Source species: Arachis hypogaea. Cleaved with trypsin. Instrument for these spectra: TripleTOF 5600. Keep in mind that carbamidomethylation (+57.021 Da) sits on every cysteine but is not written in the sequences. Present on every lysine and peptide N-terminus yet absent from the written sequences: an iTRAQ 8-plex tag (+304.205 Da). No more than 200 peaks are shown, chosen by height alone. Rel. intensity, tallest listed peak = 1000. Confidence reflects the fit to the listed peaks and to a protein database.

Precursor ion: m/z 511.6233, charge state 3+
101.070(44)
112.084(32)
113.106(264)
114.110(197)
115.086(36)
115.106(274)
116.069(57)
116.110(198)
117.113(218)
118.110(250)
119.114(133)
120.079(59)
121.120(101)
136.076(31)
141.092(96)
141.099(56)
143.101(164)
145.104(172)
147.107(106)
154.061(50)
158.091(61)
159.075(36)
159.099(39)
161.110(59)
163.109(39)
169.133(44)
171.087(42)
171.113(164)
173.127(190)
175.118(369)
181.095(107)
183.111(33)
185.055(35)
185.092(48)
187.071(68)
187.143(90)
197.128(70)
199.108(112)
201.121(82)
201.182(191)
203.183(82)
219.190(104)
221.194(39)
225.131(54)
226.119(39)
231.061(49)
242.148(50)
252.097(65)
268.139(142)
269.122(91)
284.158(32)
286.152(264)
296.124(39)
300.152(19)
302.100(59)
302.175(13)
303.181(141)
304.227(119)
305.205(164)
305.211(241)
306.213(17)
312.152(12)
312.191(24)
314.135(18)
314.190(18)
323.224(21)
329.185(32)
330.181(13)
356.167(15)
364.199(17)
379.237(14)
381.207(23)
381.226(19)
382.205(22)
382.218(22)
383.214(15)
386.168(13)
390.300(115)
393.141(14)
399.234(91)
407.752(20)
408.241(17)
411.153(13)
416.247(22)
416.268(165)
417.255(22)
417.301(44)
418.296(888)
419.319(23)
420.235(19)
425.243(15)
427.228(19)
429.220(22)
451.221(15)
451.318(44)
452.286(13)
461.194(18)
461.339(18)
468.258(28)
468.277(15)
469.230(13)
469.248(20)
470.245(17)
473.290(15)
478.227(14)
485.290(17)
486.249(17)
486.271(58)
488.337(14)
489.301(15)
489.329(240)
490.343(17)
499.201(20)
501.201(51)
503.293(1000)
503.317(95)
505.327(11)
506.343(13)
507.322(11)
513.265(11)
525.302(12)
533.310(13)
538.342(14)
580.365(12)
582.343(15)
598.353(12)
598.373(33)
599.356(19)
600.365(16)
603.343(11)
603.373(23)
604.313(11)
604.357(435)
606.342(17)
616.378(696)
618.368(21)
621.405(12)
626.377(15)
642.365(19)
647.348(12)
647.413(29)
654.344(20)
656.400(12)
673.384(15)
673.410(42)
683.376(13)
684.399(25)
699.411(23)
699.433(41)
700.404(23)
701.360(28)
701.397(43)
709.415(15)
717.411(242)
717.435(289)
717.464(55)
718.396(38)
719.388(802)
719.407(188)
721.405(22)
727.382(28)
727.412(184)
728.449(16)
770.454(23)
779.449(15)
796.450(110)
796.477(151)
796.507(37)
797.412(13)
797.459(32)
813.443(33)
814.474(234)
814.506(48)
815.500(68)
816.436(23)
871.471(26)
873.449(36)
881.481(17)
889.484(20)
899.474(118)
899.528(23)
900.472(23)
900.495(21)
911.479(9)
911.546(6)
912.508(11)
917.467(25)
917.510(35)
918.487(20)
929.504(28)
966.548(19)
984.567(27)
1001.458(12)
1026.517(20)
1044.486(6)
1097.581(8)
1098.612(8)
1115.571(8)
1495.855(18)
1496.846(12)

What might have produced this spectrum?
LADDPTISLQR, almost certain

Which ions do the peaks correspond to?
503.29  y4
418.30  b1
719.39  b4
616.38  y5
604.36  b3
175.12  y1
717.44  y6
115.11  tag reporter
113.11  tag reporter
286.15  y2-NH3
118.11  tag reporter
305.21  whole tag
489.33  b2
814.47  y7
117.11  tag reporter
116.11  tag reporter
114.11  tag reporter
173.13  int. IS-CO
416.27  y3
171.11  int. PT-CO
796.48  y7-H2O
303.18  y2
119.11  tag reporter
899.47  b6-H2O
390.30  a1
199.11  int. PT
181.10  int. PT-H2O
121.12  tag reporter
399.23  y3-NH3
201.12  int. IS
187.07  int. AD
158.09  y1-NH3
302.10  int. ADD
486.27  y4-NH3
242.15  int. LQ
231.06  int. DD
101.07  Q immonium
296.12  int. DPT-H2O
159.08  int. AD-CO
598.37  y5-H2O
183.11  int. IS-H2O
929.50  y8
312.19  int. PTI
816.44  b5
699.41  y6-H2O
900.47  b6-H2O 13C
700.40  y6-NH3
1026.52  y9-H2O
599.36  y5-NH3
461.34  a2
314.14  int. DPT
306.21  whole tag 13C
485.29  y4-H2O
911.48  y8-H2O
1115.57  y10

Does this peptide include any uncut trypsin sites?
None present.